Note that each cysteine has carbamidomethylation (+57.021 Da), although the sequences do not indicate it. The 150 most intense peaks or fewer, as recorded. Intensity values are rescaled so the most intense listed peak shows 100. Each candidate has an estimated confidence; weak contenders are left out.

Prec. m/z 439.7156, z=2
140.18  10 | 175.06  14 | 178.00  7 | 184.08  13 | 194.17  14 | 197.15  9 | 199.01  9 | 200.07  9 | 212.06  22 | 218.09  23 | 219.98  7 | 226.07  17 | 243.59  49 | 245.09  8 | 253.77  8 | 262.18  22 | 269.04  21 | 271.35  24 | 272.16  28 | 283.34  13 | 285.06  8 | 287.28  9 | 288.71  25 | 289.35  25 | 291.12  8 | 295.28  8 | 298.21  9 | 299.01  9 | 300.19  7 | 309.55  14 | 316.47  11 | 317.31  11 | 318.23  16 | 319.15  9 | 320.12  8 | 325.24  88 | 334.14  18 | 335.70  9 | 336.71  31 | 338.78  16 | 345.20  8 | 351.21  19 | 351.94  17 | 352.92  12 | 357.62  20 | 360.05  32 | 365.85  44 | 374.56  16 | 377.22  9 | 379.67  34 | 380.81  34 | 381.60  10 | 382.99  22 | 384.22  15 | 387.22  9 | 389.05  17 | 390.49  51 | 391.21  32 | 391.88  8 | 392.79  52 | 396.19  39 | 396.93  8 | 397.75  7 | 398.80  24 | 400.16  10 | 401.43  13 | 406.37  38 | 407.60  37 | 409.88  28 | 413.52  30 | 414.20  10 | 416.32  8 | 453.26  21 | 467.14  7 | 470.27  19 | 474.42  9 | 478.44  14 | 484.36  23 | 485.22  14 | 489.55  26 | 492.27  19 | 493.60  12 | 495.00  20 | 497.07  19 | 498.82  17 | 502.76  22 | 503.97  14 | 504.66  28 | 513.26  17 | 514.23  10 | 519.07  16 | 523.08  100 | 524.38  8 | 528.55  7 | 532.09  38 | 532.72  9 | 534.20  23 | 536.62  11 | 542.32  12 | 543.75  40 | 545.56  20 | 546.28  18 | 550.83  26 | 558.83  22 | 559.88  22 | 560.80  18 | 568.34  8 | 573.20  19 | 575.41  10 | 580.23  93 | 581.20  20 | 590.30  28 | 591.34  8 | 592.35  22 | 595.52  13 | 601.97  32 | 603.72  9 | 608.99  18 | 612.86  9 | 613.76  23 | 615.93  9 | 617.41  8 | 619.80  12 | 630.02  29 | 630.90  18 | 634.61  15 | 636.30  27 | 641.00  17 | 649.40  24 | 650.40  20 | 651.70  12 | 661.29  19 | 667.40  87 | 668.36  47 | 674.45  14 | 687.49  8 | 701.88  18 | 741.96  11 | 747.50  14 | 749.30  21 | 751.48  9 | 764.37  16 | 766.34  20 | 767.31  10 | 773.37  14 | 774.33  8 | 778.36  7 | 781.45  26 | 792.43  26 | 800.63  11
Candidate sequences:
- PNSGPHNR, probability 99%
Mods: none; Backbone bonds with an ion: 7 of 7; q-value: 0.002; Protein: N-acetylmuramoyl-L-alanine amidase (PGLYRP2, Q96PD5); Residues: 58-65; Measured neutral mass: 877.417 Da; Specificity: one end was not made by the enzyme
Interpreted peaks: y1 (175.06) | a2 (184.08) | b2-H2O (194.17) | b2 (212.06) | b3 (299.01) | y7²⁺ (391.21) | b5 (453.26) | y4 (523.08) | y5 (580.23) | y5 isotope (581.20) | b6 (590.30) | b6 isotope (591.34) | y6 (667.40) | y6 isotope (668.36) | y7 (781.45)

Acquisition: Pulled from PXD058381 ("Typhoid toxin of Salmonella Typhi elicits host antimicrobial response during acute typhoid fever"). Source organism: Homo sapiens. Sample details: material: blood plasma, immunodepleted of 14 abundant proteins. Digestion enzyme: trypsin. Fragmentation by CID; spectra measured on LTQ Orbitrap Elite. MS2 resolution: low (0.5 m/z tolerance).